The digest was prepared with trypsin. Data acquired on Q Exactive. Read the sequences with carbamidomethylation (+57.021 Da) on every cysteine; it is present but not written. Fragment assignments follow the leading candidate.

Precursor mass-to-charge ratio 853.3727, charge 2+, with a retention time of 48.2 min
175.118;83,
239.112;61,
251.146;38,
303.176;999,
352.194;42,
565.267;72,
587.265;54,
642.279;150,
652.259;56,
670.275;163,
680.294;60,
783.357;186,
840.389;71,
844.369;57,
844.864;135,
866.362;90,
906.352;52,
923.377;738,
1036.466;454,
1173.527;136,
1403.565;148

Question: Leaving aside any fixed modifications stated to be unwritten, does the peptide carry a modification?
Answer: No reportable modification.

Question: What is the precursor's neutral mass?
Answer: 1704.731 Da [(m/z − 1.00728) × 2].

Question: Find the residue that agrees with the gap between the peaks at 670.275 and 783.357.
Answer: The difference is 113.082, which corresponds to leucine or isoleucine (L/I), residue mass 113.084.

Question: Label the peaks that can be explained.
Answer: 175.118 = y1 +R, 303.176 = y2 +Q, 565.267 = y4 +FD, 680.294 = y5 +D, 866.362 = y7 +GE, 923.377 = y8 +G, 1036.466 = y9 +L, 1173.527 = y10 +H, 587.265 = y10++, 670.275 = b7, 783.357 = b8 +L, 840.389 = b9 +G, 1403.565 = b14, 906.352 = y8-NH3, 652.259 = b7-H2O, 642.279 = a7, 844.369 = precursor-H2O++, 844.864 = precursor-NH3++, 239.112 = int. TH, 352.194 = int. THL

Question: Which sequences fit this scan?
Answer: STAGDTHLGGEDFDQR
Estimated confidence: 0.99
Competing matches: -

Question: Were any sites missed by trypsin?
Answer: The peptide contains none.

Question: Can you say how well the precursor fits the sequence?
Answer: From the calculated m/z, 853.3743, an error of -1.8 ppm follows.

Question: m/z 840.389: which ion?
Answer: Ion b9 is the peak at m/z 840.389: the first 9 residues (STAGDTHLG), charge 1+.